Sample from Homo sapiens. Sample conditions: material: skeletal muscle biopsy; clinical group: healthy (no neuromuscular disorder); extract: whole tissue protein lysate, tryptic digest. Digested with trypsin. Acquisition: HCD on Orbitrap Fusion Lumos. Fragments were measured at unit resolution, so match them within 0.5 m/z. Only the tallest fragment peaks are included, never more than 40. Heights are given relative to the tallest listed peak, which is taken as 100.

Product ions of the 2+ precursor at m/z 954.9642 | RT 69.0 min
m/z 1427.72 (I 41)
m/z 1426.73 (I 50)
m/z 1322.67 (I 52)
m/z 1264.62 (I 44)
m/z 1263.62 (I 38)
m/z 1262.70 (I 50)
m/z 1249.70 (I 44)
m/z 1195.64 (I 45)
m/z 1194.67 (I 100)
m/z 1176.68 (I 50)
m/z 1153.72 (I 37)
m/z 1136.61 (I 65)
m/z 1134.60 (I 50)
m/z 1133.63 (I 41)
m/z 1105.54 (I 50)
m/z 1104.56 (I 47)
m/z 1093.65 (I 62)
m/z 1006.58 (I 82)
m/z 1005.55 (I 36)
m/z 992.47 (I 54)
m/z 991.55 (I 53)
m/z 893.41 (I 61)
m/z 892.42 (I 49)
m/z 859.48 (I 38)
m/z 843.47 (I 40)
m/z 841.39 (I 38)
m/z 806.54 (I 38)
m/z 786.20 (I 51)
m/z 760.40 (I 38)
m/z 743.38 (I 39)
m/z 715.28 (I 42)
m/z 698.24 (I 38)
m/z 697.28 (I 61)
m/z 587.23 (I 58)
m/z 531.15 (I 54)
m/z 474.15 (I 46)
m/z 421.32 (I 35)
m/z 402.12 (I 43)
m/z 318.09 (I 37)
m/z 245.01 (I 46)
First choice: DDENLQTSFVDNVATLK
ID confidence: firm, 99%
Mods: none; Elemental formula: C81H129N21O32; Precursor mass error: +1.4 ppm; Share of listed intensity explained: 34%; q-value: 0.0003; From protein: Titin (TTN, Q8WZ42); Protein's organism: Homo sapiens; Measured neutral mass: 1907.914 Da
Explained peaks: y(11) at 1194.67, y(9) at 1006.58, y(10) at 1093.65, b(6)-H2O at 697.28, b(5) at 587.23, y(12) at 1322.67, b(4) at 474.15, y(11) iso1 at 1195.64, b(11) at 1264.62, b(6) at 715.28, y(8) at 859.48, y(7) at 760.40